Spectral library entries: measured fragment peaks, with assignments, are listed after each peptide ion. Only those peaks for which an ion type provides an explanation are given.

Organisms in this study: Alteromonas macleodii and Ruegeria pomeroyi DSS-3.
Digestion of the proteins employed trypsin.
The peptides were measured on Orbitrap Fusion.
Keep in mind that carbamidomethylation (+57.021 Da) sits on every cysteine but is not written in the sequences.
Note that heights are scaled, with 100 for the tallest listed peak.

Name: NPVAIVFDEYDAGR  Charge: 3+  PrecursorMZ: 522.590
m/z=158.092, rel_int=18, ion=y(1)-NH3
m/z=169.133, rel_int=10, ion=internal-PV-CO
m/z=175.119, rel_int=37, ion=y(1)
m/z=197.128, rel_int=12, ion=internal-PV
m/z=212.103, rel_int=15, ion=b(2)
m/z=215.114, rel_int=9, ion=y(2)-NH3
m/z=217.081, rel_int=10, ion=internal-DE-CO
m/z=232.140, rel_int=14, ion=y(2)
m/z=244.092, rel_int=27, ion=internal-DAG
m/z=245.076, rel_int=46, ion=internal-DE
m/z=251.102, rel_int=7, ion=internal-YD-CO
m/z=263.103, rel_int=18, ion=internal-FD
m/z=268.165, rel_int=19, ion=internal-PVA
m/z=279.097, rel_int=8, ion=internal-YD
m/z=286.148, rel_int=7, ion=y(3)-NH3
m/z=293.160, rel_int=10, ion=b(3)-H2O
m/z=294.143, rel_int=15, ion=b(3)-NH3
m/z=303.177, rel_int=100, ion=y(3)
m/z=311.171, rel_int=24, ion=b(3)
m/z=365.180, rel_int=23, ion=b(4)-NH3
m/z=381.249, rel_int=11, ion=internal-PVAI
m/z=382.208, rel_int=64, ion=b(4)
m/z=392.145, rel_int=27, ion=internal-FDE
m/z=418.204, rel_int=75, ion=y(4)
m/z=478.267, rel_int=23, ion=b(5)-NH3
m/z=495.293, rel_int=40, ion=b(5)
m/z=581.267, rel_int=53, ion=y(5)
m/z=594.360, rel_int=20, ion=b(6)
m/z=710.307, rel_int=23, ion=y(6)
m/z=825.338, rel_int=30, ion=y(7)
Confidence: confident

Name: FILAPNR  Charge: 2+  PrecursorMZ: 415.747
m/z=157.133, rel_int=9, ion=internal-LA-CO
m/z=158.092, rel_int=24, ion=y(1)-NH3
m/z=175.119, rel_int=46, ion=y(1)
m/z=185.128, rel_int=5, ion=internal-LA
m/z=212.103, rel_int=5, ion=internal-PN
m/z=229.128, rel_int=4, ion=y(4)++
m/z=233.164, rel_int=71, ion=a(2)
m/z=261.159, rel_int=18, ion=b(2)
m/z=272.135, rel_int=5, ion=y(2)-NH3
m/z=369.187, rel_int=25, ion=y(3)-NH3
m/z=386.214, rel_int=41, ion=y(3)
m/z=457.251, rel_int=27, ion=y(4)
m/z=570.335, rel_int=100, ion=y(5)
m/z=683.416, rel_int=6, ion=y(6)
Confidence: confident